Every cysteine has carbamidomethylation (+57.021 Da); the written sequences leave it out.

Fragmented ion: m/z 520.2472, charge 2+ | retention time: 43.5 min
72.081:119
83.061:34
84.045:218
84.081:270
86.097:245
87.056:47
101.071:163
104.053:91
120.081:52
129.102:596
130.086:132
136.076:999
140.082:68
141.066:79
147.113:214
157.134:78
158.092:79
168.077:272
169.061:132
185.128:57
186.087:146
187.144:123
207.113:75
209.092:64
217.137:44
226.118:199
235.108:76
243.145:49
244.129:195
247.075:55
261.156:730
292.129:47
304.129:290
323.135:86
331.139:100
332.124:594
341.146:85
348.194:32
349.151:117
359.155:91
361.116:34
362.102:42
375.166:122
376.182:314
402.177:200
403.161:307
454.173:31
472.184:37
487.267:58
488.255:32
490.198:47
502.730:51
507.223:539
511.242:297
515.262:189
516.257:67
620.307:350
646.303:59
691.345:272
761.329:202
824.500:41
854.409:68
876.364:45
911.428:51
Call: QGYALMDNK (confidence 99%)
Elemental formula: C44H70N12O15S
Calculated monoisotopic mass: 1038.4804 Da
Mass error: -0.6 ppm
Matched intensity: 83%
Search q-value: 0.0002
From protein: Putative SusD/RagB family protein (PBR_2392, D8DUB6)
Species: Segatella baroniae
Observed mass: 1038.480 Da
Identified fragments: Imm-Y 136.076, y2 261.156, y1-H2O 129.102, b3-NH3 332.124, y4 507.223, y5 620.307, y3 376.182, b4-NH3 403.161, precursor-H2O^2 511.242, y6 691.345, b2-H2O 168.077, Imm-K-NH3 84.081, Imm-L/I 86.097, Imm-Q-NH3 84.045, y1 147.113, b7-H2O 761.329, b4-H2O 402.177, y2-NH3 244.129, b5-H2O 515.262, a1 101.071, b2 186.087, y1-NH3 130.086, b2-NH3 169.061, b3 349.151, b3-H2O 331.139, y3-NH3 359.155, Imm-M 104.053, a2 158.092, internal AL-CO 157.134, internal YA 235.108, internal YA-CO 207.113, y7 854.409, b6-H2O 646.303, internal AL 185.128, internal MD 247.075, y8 911.428, y2-H2O 243.145, Imm-N 87.056, y4-NH3 490.198, internal GYA 292.129, internal MDN 361.116, internal YAL 348.194

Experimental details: Species of origin: Segatella baroniae B14. Recorded for this sample: strain: B14; material: cells; medium: M2-B. Enzyme: trypsin. Recorded with HCD fragmentation (instrument: Q Exactive HF).